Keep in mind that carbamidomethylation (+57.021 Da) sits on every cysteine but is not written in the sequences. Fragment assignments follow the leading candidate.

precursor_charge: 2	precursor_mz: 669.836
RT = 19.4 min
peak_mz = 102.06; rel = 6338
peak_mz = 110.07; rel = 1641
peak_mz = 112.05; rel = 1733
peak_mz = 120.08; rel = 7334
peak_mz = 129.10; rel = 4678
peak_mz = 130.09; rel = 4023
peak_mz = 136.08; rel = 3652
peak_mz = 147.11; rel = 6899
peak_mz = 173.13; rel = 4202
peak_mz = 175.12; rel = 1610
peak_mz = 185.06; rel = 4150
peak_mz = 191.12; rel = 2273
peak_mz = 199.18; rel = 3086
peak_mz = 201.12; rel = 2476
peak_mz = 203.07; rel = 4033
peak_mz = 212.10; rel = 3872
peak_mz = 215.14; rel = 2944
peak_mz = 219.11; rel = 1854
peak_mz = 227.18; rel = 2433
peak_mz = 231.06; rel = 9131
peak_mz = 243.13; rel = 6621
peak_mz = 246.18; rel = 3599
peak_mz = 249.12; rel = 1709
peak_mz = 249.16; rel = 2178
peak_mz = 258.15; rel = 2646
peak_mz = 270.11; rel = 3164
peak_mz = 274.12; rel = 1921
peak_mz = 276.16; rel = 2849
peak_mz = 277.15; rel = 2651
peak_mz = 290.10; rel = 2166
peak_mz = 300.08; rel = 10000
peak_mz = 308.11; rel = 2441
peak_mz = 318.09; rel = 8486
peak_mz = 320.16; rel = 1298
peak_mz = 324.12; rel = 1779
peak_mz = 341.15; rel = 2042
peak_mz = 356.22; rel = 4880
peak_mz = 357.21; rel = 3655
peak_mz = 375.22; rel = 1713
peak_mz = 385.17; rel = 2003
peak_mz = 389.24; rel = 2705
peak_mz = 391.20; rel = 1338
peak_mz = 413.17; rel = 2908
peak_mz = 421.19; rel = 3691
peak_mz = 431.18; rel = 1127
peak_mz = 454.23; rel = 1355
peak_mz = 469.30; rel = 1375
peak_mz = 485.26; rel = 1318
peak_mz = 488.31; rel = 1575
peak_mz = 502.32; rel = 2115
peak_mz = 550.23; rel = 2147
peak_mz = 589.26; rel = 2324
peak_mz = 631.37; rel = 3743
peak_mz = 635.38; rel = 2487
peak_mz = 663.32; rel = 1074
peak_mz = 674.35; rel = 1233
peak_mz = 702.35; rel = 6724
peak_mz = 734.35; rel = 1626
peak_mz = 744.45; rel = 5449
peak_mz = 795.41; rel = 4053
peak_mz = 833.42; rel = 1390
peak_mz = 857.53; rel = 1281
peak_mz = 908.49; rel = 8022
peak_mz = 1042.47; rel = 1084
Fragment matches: y1 +K = 147.11 | y2 +V = 246.18 | y3 +E = 375.22 | y4 +L = 488.31 | y5 +F = 635.38 | y6 +C = 795.41 | y7 +L = 908.49 | b2 +DD = 231.06 | b3 +S = 318.09 | b4 +I = 431.18 | y1-H2O = 129.10 | y1-NH3 = 130.09 | y3-H2O = 357.21 | b3-H2O = 300.08 | b4-H2O = 413.17 | a2 = 203.07 | a3 = 290.10 | internal-LCF = 421.19 | internal-CFLE = 550.23 | imm(E) = 102.06 | imm(F) = 120.08
Candidate: DDSILCFLEVK [99%]
PTMs: only the fixed ones | Molecular formula: C59H95N13O20S | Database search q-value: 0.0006 | Source protein: Protein mono-ADP-ribosyltransferase PARP4 (PARP4, Q9UKK3) | Protein's organism: Homo sapiens

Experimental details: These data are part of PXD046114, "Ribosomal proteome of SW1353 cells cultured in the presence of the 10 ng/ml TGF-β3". Source organism: Homo sapiens. Sample conditions: strain: SW1353; material: isolated ribosomes (cytoplasmic fraction); treatment: TGF-beta3; dose: 10 ng/ml; time: 3 days; medium: DMEM high glucose with 10% fetal calf serum; extract: sucrose cushion ribosome pellet. Peptides were produced with trypsin as the protease. Data acquired on Q Exactive HF.